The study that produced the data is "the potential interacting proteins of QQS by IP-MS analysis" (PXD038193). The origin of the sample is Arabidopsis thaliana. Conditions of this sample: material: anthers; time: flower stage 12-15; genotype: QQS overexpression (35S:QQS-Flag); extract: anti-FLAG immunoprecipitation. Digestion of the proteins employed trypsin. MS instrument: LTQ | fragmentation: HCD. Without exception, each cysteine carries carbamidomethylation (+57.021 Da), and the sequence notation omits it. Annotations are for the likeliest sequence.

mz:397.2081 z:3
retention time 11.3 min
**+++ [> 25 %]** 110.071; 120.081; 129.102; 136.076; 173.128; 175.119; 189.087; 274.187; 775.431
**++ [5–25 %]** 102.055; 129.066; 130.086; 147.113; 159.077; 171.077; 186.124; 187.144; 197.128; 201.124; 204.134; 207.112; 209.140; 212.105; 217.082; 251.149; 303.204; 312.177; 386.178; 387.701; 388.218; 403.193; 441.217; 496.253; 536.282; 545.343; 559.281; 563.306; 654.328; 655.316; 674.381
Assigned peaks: 175.119 -> y1 +R, 312.177 -> y2 +H, 441.217 -> y3 +E, 654.328 -> y6 +GGV, 536.282 -> b5, 212.105 -> y3-H2O++, 159.077 -> a2, 102.055 -> E immonium, 110.071 -> H immonium
Peptide: DALHVGGVEHR [0.90]
Calculated mass: 1188.6000 Da; Precursor error: +2.1 ppm; Matched intensity: 26%; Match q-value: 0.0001; Order taken from the database: D1-V5, G6-V8